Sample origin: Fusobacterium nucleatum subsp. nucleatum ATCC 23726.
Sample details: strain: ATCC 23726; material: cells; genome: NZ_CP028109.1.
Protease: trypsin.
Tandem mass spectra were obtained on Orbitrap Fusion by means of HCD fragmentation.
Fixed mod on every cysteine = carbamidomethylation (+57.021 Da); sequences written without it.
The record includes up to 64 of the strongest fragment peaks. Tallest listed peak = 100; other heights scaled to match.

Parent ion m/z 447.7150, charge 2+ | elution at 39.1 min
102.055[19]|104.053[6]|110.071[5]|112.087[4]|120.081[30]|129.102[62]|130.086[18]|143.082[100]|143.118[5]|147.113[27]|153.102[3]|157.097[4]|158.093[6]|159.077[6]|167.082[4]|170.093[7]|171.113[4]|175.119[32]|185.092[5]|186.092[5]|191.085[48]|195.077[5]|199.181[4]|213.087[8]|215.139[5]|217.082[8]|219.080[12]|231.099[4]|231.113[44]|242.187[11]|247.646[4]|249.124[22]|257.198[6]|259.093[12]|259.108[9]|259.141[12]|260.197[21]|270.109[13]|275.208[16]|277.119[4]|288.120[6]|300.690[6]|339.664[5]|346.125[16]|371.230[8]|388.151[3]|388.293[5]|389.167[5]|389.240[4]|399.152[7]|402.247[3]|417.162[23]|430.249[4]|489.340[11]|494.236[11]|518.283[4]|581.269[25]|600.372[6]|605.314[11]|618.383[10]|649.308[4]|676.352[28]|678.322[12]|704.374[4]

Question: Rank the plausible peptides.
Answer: SMASEEIK (0.99)

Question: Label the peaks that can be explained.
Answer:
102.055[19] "E immonium"|104.053[6] "M immonium"|110.071[5] "?"|112.087[4] "?"|120.081[30] "?"|129.102[62] "y1-H2O"|130.086[18] "y1-NH3"|143.082[100] "?"|143.118[5] "?"|147.113[27] "y1"|153.102[3] "?"|157.097[4] "?"|158.093[6] "?"|159.077[6] "?"|167.082[4] "?"|170.093[7] "?"|171.113[4] "?"|175.119[32] "?"|185.092[5] "?"|186.092[5] "?"|191.085[48] "a2"|195.077[5] "?"|199.181[4] "?"|213.087[8] "?"|215.139[5] "?"|217.082[8] "?"|219.080[12] "b2"|231.099[4] "?"|231.113[44] "?"|242.187[11] "y2-H2O"|247.646[4] "?"|249.124[22] "?"|257.198[6] "?"|259.093[12] "?"|259.108[9] "?"|259.141[12] "?"|260.197[21] "y2"|270.109[13] "internal ASE-H2O"|275.208[16] "?"|277.119[4] "?"|288.120[6] "internal ASE"|300.690[6] "?"|339.664[5] "?"|346.125[16] "internal SEE"|371.230[8] "y3-H2O"|388.151[3] "?"|388.293[5] "?"|389.167[5] "?"|389.240[4] "y3"|399.152[7] "?"|402.247[3] "?"|417.162[23] "internal ASEE"|430.249[4] "?"|489.340[11] "?"|494.236[11] "?"|518.283[4] "y4"|581.269[25] "?"|600.372[6] "?"|605.314[11] "y5"|618.383[10] "?"|649.308[4] "?"|676.352[28] "y6"|678.322[12] "?"|704.374[4] "?"

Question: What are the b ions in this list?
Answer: b2.

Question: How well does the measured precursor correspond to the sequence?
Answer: Compared with the calculated m/z (447.7155), the error amounts to -1.1 ppm.

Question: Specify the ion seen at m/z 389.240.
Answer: The ion y3 accounts for m/z 389.240: the last 3 residues (EIK), charge 1+.